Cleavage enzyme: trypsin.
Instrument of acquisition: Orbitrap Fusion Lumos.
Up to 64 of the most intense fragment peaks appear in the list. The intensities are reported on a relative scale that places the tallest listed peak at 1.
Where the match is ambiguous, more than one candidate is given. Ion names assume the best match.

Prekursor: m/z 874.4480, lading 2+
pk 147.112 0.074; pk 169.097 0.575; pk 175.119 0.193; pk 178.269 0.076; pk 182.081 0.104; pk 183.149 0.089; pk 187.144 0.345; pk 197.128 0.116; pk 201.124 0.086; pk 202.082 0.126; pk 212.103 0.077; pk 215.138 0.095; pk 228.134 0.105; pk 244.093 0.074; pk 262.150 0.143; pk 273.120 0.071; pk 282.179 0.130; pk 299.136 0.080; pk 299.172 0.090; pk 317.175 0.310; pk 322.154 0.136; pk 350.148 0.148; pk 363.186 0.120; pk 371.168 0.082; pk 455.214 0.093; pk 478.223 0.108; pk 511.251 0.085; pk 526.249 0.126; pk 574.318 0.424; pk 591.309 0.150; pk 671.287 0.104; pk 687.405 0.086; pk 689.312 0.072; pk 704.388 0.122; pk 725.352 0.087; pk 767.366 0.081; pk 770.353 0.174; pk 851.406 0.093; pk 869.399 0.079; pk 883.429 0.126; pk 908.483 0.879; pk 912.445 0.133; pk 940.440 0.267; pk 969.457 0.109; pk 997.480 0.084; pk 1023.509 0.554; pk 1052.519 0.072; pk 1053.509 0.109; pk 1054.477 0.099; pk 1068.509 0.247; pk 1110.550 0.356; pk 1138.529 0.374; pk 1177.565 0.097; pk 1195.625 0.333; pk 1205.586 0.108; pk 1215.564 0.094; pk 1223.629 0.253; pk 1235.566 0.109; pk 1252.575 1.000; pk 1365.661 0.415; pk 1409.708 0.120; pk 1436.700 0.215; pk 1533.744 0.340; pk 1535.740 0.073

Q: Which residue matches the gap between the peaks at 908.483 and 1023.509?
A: The interval measures 115.026 and matches aspartate (D), residue mass 115.027.

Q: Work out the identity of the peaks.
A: internal PA 169.10; y1 175.12; a2 187.14; b2-H2O 197.13; internal LS 201.12; b2 215.14; internal IN 228.13; y2 262.15; internal IPA 282.18; internal AIN 299.17; y4 478.22; internal PAIND 511.25; y5 591.31; y6 704.39; y8 908.48; y9 1023.51; y10 1138.53; y11 1252.58; y12 1365.66; y13 1436.70; y14 1533.74

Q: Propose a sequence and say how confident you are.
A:
1. TIPAINDDGFILSESR [0.99]
Likely also present: RPEAAAEGSALGLWYYSDIPTQTK (3+), giving y1 147.11; y5 574.32; y6 687.41; b7 725.35; b10 940.44; y9 1052.52; b12 1110.55; b13 1223.63; b14 1409.71